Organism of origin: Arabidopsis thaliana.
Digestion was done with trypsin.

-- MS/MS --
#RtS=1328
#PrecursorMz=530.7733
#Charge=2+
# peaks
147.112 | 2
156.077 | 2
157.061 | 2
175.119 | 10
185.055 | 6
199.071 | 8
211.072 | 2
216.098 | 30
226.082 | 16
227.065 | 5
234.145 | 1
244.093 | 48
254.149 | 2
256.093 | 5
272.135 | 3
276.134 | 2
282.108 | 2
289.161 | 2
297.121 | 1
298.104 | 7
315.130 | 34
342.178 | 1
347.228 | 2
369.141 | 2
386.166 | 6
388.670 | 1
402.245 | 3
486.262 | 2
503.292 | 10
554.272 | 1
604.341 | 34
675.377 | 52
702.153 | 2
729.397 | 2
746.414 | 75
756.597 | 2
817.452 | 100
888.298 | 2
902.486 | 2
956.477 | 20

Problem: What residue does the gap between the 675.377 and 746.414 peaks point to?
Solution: The two peaks differ by 71.037; this matches alanine (A), residue mass 71.037.

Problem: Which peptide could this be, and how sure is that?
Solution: NEAAATTLNR - secure

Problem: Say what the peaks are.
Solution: 175.119 y1+, 289.161 y2+, 402.245 y3+, 503.292 y4+, 604.341 y5+, 675.377 y6+, 746.414 y7+, 817.452 y8+, 244.093 b2+, 315.130 b3+, 386.166 b4+, 272.135 y2-NH3+, 486.262 y4-NH3+, 226.082 b2-H2O+, 227.065 b2-NH3+, 297.121 b3-H2O+, 298.104 b3-NH3+, 369.141 b4-NH3+, 216.098 a2+

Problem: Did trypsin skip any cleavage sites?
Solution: Zero missed sites.

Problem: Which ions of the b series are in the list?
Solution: b2, b3 and b4.

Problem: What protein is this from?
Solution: G patch domain-containing protein TGH (TGH, Q8GXN9), residues 748 to 757 (other genes whose proteins hold it: 4).